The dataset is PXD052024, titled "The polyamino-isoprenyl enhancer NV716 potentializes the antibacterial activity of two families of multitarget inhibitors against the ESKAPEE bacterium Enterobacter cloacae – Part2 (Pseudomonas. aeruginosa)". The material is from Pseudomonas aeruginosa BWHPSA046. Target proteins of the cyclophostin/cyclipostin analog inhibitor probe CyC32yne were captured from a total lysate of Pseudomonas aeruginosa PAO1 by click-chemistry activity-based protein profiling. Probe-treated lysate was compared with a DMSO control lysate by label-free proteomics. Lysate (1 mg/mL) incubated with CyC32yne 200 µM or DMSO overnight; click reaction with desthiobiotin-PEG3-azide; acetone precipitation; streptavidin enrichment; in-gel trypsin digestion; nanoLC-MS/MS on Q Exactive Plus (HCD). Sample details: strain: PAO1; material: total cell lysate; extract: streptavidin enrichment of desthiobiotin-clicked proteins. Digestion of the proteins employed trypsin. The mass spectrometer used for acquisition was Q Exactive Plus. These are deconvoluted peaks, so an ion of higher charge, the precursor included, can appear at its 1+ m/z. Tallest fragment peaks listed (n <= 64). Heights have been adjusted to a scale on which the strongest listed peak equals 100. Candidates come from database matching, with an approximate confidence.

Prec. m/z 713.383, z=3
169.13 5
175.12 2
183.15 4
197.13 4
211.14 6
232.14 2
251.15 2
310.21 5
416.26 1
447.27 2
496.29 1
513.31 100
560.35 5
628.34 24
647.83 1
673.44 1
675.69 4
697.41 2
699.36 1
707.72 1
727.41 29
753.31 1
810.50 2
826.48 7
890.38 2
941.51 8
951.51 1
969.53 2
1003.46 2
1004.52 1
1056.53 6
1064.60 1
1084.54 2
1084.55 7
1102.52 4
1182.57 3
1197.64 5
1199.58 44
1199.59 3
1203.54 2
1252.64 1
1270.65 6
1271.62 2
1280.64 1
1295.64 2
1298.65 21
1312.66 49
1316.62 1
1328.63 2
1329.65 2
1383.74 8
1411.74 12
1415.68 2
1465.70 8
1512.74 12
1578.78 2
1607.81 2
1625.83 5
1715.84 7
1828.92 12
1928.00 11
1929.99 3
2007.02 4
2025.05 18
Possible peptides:
  IPVLHLHGSQDDVVDPALGR [0.99]
Molecular formula: C94H152N28O29; Share of listed intensity explained: 75%; Bonds covered: 17 of 19
Peak labels: 513.31: y(5), 1312.66: b(12), 727.41: y(7), 628.34: y(6), 2025.05: y(19), 1411.74: b(13), 1828.92: y(17), 1928.00: y(18), 1465.70: y(14), 941.51: y(9), 1383.74: a(13), 826.48: y(8), 1715.84: y(16), 1056.53: y(10), 211.14: b(2), 1625.83: b(15), 310.21: b(3), 1197.64: b(11), 169.13: int. PV-CO, 560.35: b(5), 197.13: int. PV, 183.15: a(2), 2007.02: y(19)-H2O, 675.69: y(19)+++, 1328.63: y(13), 1295.64: b(12)-NH3, 232.14: y(2), 697.41: int. PVLHLH, 447.27: int. PVLH, 251.15: int. LH, 810.50: b(7), 175.12: y(1), 1271.62: y(12), 1607.81: b(15)-H2O, 1578.78: y(15), 647.83: b(12)-H2O++, 1064.60: b(10)-H2O, 416.26: y(4), 673.44: b(6), 1004.52: y(19)-NH3++, 496.29: y(5)-NH3